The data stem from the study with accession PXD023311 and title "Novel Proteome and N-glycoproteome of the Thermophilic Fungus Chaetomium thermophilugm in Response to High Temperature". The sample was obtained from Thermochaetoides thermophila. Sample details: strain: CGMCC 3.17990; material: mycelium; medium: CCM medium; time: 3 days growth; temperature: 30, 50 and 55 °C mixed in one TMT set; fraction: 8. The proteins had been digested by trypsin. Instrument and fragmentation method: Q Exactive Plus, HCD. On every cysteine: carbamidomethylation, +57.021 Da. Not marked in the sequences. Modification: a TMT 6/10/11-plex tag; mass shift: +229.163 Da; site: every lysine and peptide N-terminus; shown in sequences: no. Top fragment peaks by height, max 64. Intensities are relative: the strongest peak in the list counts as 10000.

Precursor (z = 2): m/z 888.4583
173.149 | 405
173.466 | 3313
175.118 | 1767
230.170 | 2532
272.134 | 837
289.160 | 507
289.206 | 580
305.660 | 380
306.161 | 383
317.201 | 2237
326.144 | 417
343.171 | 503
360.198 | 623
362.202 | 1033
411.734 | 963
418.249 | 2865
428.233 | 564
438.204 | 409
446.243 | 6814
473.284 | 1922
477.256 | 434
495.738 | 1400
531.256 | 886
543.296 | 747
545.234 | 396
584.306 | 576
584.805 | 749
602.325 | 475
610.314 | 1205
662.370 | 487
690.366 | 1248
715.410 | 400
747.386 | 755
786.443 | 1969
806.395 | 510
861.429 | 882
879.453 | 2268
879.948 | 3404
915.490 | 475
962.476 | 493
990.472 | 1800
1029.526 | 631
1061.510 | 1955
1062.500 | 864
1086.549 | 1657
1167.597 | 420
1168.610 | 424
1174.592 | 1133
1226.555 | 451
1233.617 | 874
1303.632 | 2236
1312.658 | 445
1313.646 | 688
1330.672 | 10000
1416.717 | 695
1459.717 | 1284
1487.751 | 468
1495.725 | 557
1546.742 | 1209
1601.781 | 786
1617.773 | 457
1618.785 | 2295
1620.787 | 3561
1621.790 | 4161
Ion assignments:
y1 +R	175.12
y2 +N	289.16
y3 +A	360.20
y4 +L	473.28
y5 +E	602.33
y6 +L	715.41
y7 +A	786.44
y8 +E	915.49
y9 +N	1029.53
y10 +G	1086.55
y11 +F	1233.62
y12 +P	1330.67
y13 +E	1459.72
b1 +S	317.20
b2 +E	446.24
b3 +P	543.30
b4 +F	690.37
b5 +G	747.39
b6 +N	861.43
b7 +E	990.47
b8 +A	1061.51
b9 +L	1174.59
b10 +E	1303.63
b11 +L	1416.72
b12 +A	1487.75
b13 +N	1601.78
y2-NH3	272.13
y3-NH3	343.17
y12-H2O	1312.66
y12-NH3	1313.65
b2-H2O	428.23
a1	289.21
a2	418.25
a4	662.37
a7	962.48
prec-H2O++	879.45
prec-NH3++	879.95
internal PFGNE	545.23
intact tag	230.17
Suggested sequence: SEPFGNEALELANR 99%
Monoisotopic mass: 1774.9053 Da
Precursor error: -1.8 ppm
Bonds covered: 13 of 13
Taxon: Chaetomium thermophilum
Neutral mass: 1774.902 Da